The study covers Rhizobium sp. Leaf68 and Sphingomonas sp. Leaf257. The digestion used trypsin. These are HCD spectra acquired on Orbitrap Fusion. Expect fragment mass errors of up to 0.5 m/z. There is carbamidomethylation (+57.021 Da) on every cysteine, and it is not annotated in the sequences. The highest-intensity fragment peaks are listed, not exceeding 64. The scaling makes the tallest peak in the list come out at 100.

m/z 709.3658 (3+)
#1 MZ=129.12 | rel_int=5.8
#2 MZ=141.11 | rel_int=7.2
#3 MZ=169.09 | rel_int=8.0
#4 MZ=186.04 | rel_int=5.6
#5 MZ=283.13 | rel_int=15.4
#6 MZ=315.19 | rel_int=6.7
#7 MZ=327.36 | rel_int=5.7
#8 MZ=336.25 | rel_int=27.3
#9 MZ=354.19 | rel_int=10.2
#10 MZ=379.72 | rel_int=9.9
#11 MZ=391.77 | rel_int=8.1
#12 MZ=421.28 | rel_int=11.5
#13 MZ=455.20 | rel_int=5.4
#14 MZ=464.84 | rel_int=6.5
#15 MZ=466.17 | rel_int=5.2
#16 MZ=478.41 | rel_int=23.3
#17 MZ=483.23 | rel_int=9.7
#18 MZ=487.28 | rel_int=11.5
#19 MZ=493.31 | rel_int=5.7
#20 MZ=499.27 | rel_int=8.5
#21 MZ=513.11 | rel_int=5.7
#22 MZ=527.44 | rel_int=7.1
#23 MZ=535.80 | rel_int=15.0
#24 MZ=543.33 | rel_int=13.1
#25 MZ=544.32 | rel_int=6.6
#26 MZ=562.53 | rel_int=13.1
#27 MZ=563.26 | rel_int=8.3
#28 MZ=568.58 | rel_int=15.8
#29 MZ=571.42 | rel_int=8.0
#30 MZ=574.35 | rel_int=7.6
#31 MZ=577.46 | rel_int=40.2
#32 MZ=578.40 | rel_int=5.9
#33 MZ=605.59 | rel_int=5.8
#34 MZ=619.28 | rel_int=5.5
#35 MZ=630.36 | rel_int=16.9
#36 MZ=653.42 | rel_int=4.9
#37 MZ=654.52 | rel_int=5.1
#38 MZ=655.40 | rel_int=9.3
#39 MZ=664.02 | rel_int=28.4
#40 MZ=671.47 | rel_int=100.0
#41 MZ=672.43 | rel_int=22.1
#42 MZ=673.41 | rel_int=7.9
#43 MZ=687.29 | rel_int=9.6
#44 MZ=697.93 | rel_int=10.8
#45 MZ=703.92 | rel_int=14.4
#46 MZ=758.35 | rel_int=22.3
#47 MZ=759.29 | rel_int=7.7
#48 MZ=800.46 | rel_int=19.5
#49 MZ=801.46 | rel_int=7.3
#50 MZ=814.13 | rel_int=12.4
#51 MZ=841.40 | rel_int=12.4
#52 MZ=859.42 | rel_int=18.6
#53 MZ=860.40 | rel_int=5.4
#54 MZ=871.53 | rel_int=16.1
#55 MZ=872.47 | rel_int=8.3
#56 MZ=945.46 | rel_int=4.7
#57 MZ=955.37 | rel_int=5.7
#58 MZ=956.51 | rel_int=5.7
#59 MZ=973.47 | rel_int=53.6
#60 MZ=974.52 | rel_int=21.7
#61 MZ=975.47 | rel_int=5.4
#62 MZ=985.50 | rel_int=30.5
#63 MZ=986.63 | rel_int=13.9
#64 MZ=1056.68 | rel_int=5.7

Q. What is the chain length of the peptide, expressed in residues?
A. Length: 20 residues.

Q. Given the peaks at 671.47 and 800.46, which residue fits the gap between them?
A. The gap amounts to 128.99; the matching residue is glutamate (E) at residue mass 129.04.

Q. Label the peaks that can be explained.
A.
y1-H2O 129.12
y6^2 336.25
b7^2 379.72
b9^2 487.28
y9^2 493.31
b4 499.27
b10^2 535.80
y16^3 543.33
b11-H2O^2 562.53
b11^2 571.42
y5 574.35
y11^2 577.46
b5 630.36
y6-H2O 653.42
b13^2 664.02
y6 671.47
y6 M+1 672.43
b6 687.29
b7 758.35
b7 M+1 759.29
y7 800.46
y7 M+1 801.46
b8-H2O 841.40
b8 859.42
b8 M+1 860.40
y8 871.53
y8 M+1 872.47
a9 945.46
b9-H2O 955.37
b9-NH3 956.51
b9 973.47
b9 M+1 974.52
y9 985.50
y9 M+1 986.63
y10 1056.68

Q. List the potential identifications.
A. NRDIMGATNPANAEPGTIRK (confidence 0.99)